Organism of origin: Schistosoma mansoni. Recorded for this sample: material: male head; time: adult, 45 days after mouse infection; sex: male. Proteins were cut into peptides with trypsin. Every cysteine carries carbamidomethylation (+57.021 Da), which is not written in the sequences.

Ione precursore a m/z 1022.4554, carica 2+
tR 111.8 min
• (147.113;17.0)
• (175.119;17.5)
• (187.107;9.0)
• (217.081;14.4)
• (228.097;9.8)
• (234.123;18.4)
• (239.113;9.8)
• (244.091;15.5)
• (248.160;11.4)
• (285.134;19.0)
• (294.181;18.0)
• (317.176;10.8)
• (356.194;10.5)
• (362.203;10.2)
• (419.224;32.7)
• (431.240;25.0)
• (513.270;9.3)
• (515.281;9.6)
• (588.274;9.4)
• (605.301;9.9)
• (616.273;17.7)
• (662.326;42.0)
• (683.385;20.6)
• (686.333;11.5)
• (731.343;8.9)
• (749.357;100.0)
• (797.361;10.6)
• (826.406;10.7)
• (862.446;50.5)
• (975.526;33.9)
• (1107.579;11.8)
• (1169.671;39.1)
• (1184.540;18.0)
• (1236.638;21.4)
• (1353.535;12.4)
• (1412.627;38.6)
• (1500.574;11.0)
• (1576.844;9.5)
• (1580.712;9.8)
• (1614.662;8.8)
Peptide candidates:
1. NFCGSFTHETGDFIHFK, strong
Mods: only the fixed ones; Calculated monoisotopic mass: 2042.8945 Da; Intensity explained: 13%; Bond coverage: 4 of 16; Protein's organism: Schistosoma mansoni; Observed mass: 2042.896 Da; Stretches of unproven order: N1-F13
Peaks accounted for: 147.113 [y1 +K]; 294.181 [y2 +F]; 431.240 [y3 +H]; 1500.574 [b13]; 731.343 [y12-NH3(2+)]; 234.123 [a2]